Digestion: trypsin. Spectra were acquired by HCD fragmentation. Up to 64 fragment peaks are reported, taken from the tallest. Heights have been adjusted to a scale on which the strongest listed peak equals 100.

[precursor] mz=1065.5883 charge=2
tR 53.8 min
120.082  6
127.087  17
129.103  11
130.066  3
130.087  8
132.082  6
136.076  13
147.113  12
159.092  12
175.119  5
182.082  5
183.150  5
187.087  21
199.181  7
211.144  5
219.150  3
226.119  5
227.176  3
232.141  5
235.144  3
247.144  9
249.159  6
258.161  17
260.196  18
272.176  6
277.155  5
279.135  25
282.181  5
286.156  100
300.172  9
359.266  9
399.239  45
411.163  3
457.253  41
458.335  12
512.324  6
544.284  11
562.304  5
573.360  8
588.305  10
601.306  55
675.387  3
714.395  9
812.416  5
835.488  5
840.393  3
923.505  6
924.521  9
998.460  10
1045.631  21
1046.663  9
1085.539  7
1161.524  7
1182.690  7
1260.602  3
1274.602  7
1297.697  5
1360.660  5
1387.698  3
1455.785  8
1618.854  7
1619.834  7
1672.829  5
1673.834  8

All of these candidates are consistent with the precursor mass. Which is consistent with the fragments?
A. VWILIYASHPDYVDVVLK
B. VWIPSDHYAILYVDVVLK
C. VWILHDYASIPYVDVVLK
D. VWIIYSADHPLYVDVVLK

Final answer: D, VWIIYSADHPLYVDVVLK.

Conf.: high, 99%
Peak identities: y1-H2O at 129.103, y1-NH3 at 130.087, Y immonium at 136.076, y1 at 147.113, W immonium at 159.092, internal PL-CO at 183.150, internal II-CO at 199.181, internal PL at 211.144, internal II at 227.176, internal IY-CO at 249.159, a2 at 258.161, y2 at 260.196, internal WI-CO at 272.176, internal IY at 277.155, b2 at 286.156, internal WI at 300.172, y3 at 359.266, b3 at 399.239, internal SADH at 411.163, y4 at 458.335, b4 at 512.324, y5 at 573.360, internal PLYVD at 588.305, b5 at 675.387, y7 at 835.488, y9 at 1045.631, b9 at 1085.539, y10 at 1182.690, y13 at 1455.785, y14 at 1618.854, b14 at 1672.829, b14 M+1 at 1673.834